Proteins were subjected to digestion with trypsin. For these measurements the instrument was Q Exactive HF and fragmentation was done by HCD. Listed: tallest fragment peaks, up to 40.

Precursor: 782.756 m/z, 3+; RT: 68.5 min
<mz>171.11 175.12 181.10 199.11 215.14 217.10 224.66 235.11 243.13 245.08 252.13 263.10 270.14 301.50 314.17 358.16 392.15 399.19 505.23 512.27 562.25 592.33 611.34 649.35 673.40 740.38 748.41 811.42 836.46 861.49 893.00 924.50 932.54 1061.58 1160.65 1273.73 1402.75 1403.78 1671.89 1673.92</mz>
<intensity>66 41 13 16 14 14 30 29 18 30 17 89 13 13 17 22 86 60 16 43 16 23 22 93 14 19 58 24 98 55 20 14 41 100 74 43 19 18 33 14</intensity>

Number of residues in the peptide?
22 amino acid residues.

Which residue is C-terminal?
Arginine (R)

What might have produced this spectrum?
#1 AVFDELPTAELVEALVGGMTKR, probability 0.99

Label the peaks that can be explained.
{"171.11": "b_2", "175.12": "y_1", "181.10": "PT-H2O internal", "199.11": "PT internal", "215.14": "EL-CO internal", "235.11": "FD-CO internal", "243.13": "EL internal", "245.08": "DE internal", "252.13": "PTA-H2O internal", "263.10": "FD internal", "270.14": "PTA internal", "314.17": "AEL internal", "358.16": "DEL internal", "392.15": "FDE internal", "399.19": "PTAE internal", "505.23": "FDEL internal", "512.27": "PTAEL internal", "562.25": "b_5", "592.33": "y_5", "611.34": "PTAELV internal", "649.35": "y_6", "748.41": "y_7", "836.46": "y_16²⁺", "861.49": "y_8", "893.00": "y_17²⁺", "932.54": "y_9", "1061.58": "y_10", "1160.65": "y_11", "1273.73": "y_12", "1671.89": "y_16"}

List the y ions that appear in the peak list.
y1, y5, y6, y7, y8, y9, y10, y11, y12, y16 and y17.